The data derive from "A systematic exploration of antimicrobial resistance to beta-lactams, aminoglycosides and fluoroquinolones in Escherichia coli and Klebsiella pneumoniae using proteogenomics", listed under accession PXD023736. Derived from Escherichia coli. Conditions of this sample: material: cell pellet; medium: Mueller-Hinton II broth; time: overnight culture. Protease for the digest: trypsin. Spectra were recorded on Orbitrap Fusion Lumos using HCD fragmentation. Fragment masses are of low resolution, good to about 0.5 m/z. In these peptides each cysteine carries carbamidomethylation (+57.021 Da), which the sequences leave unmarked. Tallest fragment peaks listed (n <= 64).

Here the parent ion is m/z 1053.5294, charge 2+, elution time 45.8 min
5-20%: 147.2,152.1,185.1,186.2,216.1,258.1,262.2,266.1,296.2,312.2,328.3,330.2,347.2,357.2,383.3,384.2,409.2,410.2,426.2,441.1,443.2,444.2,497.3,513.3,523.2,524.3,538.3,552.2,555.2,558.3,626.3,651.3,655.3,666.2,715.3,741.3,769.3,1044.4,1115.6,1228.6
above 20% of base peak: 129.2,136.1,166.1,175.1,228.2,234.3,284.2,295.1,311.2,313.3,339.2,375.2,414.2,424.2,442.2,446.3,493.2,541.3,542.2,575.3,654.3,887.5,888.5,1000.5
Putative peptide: INM(+15.99)M(+15.99)EQVLDIPSQEVISK (prob. 0.99)
Formula: C89H152N22O32S2
Error: +2.8 ppm
Explained intensity: 33%
Bond coverage: 12 of 17
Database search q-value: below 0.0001
Protein: Protein QmcA (qmcA, P0AA55)
Location: 59-76
Taxon: Escherichia coli
Precursor neutral mass: 2105.044 Da
Residues the ladder does not order: I1-N2, M4-E5, Q6-V7, P11-Q13
Explained peaks: 147.2 -> y1, 234.3 -> y2, 347.2 -> y3, 446.3 -> y4, 575.3 -> y5, 887.5 -> y8, 1000.5 -> y9, 1115.6 -> y10, 1228.6 -> y11, 228.2 -> b2, 375.2 -> b3, 651.3 -> b5, 129.2 -> y1-H2O, 216.1 -> y2-H2O, 330.2 -> y3-NH3, 357.2 -> b3-H2O, 558.3 -> y5-NH3 or y10++, 1044.4 -> precursor-H2O++, 888.5 -> y8 13C